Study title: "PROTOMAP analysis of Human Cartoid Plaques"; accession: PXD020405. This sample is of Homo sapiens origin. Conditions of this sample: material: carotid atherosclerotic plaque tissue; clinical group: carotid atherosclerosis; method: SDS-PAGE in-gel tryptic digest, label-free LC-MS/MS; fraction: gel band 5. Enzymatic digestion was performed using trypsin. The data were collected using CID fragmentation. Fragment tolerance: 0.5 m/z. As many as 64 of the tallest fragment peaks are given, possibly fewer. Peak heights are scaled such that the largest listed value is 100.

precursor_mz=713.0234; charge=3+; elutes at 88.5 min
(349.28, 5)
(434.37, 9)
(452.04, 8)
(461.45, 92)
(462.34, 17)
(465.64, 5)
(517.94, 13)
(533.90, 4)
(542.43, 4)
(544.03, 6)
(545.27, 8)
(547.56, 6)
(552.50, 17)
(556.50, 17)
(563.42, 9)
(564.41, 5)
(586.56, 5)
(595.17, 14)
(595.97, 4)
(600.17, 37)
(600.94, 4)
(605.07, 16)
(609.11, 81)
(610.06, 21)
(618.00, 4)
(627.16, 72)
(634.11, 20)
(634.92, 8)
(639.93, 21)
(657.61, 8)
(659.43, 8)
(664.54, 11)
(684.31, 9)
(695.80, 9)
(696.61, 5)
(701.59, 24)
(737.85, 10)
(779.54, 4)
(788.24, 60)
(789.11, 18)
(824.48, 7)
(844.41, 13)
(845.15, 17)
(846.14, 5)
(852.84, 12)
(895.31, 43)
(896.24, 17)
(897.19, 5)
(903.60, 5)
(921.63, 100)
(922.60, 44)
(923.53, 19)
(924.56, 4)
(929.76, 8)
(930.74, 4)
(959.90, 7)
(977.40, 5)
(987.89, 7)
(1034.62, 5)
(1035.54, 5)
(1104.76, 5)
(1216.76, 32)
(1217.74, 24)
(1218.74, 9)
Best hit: YGQTIRPIC(pam)LPC(cam)TEGTTR
Est. probability: 90%
Mods: propionamide on C9 and carbamidomethylation on C12
Formula: C90H149N27O29S2
Calculated monoisotopic mass: 2136.0456 Da
Mass error: +1.3 ppm
Cleavages seen: 9 of 17
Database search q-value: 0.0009
Source protein: Complement factor B (CFB, P00751)
Residues: 588-605
Organism: Homo sapiens
Precursor neutral mass: 2136.048 Da
Residues whose order the peaks leave open: Y1-G2, I5-I8, T13-E14, G15-R18
Interpreted peaks: 349.28 [b3]; 434.37 [y4]; 461.45 [y8(2+)]; 517.94 [y9(2+)]; 552.50 [b9(2+)]; 563.42 [y5 or b5]; 605.07 [y10(2+)]; 609.11 [b10(2+)]; 639.93 [y16(3+)]; 657.61 [b11(2+)]; 664.54 [y6]; 737.85 [b12(2+)]; 788.24 [y13(2+) or b13(2+)]; 824.48 [y7]; 844.41 [y14(2+)]; 852.84 [b14(2+)]; 895.31 [y15(2+)]; 921.63 [y8]; 922.60 [y8 13C]; 929.76 [b8]; 930.74 [b8 13C]; 1034.62 [y9]; 1216.76 [b10]; 1217.74 [b10 13C]